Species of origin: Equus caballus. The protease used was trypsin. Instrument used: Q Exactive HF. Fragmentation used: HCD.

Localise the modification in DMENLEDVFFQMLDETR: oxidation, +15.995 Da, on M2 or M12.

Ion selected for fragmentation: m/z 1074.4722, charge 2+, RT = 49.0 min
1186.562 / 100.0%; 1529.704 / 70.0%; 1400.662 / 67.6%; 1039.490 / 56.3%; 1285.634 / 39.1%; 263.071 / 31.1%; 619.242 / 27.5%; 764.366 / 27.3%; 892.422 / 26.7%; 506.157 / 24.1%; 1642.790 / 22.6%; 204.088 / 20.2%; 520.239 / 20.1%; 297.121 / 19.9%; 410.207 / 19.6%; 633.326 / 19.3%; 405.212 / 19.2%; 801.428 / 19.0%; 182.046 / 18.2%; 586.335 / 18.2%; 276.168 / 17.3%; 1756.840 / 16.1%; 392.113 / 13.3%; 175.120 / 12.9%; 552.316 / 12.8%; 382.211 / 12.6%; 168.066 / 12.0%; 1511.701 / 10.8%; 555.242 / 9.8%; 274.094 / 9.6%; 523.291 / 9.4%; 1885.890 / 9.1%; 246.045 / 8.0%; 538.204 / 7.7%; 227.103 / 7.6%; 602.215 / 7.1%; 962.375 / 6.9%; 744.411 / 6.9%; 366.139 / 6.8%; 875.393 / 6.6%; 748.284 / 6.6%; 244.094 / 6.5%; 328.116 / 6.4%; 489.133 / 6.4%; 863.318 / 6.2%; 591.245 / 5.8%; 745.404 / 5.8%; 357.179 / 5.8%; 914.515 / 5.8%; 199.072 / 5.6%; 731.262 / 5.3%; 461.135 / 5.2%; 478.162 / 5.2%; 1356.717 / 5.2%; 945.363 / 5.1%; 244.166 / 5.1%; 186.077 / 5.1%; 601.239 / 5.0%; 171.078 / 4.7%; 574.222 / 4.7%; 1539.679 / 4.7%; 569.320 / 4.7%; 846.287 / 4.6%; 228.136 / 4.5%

The signal assigned to y(9) at 1186.562, y(11) at 1400.662 and y(12) at 1529.704 is compatible with M2 and not with M12. site: M2 | peptide: DM[+15.9949]ENLEDVFFQMLDETR.

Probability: 0.99
Peak assignments:
175.120,y(1)
276.168,y(2)
405.212,y(3)
520.239,y(4)
633.326,y(5)
764.366,y(6)
892.422,y(7)
1039.490,y(8)
1186.562,y(9)
1285.634,y(10)
1400.662,y(11)
1529.704,y(12)
1642.790,y(13)
1756.840,y(14)
1885.890,y(15)
263.071,b(2)
392.113,b(3)
506.157,b(4)
619.242,b(5)
748.284,b(6)
863.318,b(7)
962.375,b(8)
875.393,y(7)-NH3
1511.701,y(12)-H2O
199.072,b(2)-CH4SO
328.116,b(3)-CH4SO
489.133,b(4)-NH3
555.242,b(5)-CH4SO
601.239,b(5)-H2O
602.215,b(5)-NH3
731.262,b(6)-NH3
846.287,b(7)-NH3
945.363,b(8)-NH3
478.162,a(4)
591.245,a(5)
228.136,internal-NL
244.094,internal-EN
357.179,internal-ENL